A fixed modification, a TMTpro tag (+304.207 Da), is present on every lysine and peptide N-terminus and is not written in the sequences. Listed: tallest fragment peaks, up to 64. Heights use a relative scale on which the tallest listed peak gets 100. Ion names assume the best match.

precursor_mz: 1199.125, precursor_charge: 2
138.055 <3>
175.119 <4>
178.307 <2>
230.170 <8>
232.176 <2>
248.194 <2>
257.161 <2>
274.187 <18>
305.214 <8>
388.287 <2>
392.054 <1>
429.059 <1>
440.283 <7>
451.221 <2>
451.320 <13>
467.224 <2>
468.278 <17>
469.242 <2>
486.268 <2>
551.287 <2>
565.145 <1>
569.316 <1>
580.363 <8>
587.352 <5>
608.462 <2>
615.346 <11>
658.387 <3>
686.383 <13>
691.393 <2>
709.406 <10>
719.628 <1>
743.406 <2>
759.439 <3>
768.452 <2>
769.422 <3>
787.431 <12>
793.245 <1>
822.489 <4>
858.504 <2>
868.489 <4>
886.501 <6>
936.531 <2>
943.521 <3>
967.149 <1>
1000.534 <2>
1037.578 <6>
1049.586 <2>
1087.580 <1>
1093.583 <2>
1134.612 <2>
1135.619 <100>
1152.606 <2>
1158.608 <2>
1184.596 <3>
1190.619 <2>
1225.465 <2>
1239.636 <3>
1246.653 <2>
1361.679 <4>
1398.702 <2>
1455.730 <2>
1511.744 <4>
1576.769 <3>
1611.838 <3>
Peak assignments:
- 451.32: y_1+ +K
- 580.36: y_2+ +E
- 709.41: y_3+ +E
- 822.49: y_4+ +I
- 936.53: y_5+ +N
- 1037.58: y_6+ +T
- 1152.61: y_7+ +D
- 1239.64: y_8+ +S
- 1511.74: y_12+
- 468.28: b_1+ +Y
- 615.35: b_2+ +F
- 686.38: b_3+ +A
- 787.43: b_4+ +T
- 886.50: b_5+ +V
- 943.52: b_6+ +G
- 1000.53: b_7+ +G
- 1087.58: b_8+ +S
- 1158.61: b_9+ +A
- 691.39: y_3-H2O+
- 769.42: b_4-H2O+
- 868.49: b_5-H2O+
- 440.28: a_1+
- 587.35: a_2+
- 658.39: a_3+
- 759.44: a_4+
- 858.50: a_5+
- 1190.62: prec-NH3++
- 305.21: tag ion
Candidate sequences:
1. YFATVGGSASDTNIEEK (0.99)
Molecular formula: C93[13C]14H167N21[15N]4O36; Calculated mass: 2396.2357 Da; From protein: Unconventional myosin-Vb (Myo5b, P21271); Species: Mus musculus; Measured neutral mass: 2396.235 Da; Residues whose order the peaks leave open: none

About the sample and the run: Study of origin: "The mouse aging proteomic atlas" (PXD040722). Sample source (organism): Mus musculus. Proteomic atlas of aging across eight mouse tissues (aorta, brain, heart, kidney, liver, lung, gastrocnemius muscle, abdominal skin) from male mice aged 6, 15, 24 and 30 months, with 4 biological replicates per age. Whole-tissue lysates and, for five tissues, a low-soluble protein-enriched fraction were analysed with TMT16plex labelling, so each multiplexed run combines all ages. The sample: strain: C57BL/6J; genotype: wild type; mixed in run: ages 6, 15, 24 and 30 months. Peptides were produced with trypsin as the protease. Data were collected on Orbitrap Fusion Lumos.